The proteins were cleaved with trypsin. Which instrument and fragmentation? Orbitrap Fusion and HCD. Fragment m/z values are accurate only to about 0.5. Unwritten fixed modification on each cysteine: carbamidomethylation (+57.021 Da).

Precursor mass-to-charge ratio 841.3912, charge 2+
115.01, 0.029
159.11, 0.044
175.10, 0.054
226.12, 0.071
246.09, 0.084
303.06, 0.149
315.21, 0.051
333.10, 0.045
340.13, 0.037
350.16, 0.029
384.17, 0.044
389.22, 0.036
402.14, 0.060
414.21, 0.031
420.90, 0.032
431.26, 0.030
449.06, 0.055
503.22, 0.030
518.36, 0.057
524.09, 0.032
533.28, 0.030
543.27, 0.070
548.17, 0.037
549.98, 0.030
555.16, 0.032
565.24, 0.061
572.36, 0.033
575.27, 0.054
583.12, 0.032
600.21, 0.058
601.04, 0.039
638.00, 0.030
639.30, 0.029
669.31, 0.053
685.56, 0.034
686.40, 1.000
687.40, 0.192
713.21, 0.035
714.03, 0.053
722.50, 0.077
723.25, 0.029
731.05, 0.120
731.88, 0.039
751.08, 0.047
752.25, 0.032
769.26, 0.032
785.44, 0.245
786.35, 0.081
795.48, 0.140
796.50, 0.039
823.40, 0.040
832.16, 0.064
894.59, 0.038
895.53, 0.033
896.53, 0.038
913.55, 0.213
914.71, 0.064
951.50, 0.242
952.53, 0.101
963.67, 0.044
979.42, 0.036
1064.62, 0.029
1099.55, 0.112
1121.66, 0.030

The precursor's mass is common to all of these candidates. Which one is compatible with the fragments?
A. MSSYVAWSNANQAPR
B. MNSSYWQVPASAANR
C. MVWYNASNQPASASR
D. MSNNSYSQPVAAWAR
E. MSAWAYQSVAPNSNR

MNSSYWQVPASAANR (B).

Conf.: firm, 99%
What each peak is:
686.40	y(7)
785.44	y(8)
913.55	y(9)
687.40	y(7) iso1
1099.55	y(10)
246.09	b(2)
786.35	y(8) iso1
914.71	y(9) iso1
565.24	b(5)-H2O
402.14	b(4)-H2O
518.36	y(5)
175.10	y(1)
669.31	y(7)-NH3
315.21	b(3)-H2O
333.10	b(3)
159.11	imm W
896.53	y(9)-NH3
979.42	b(8)-NH3
572.36	y(6)-NH3
769.26	b(6)
555.16	a(5)
414.21	y(4)-NH3
431.26	y(4)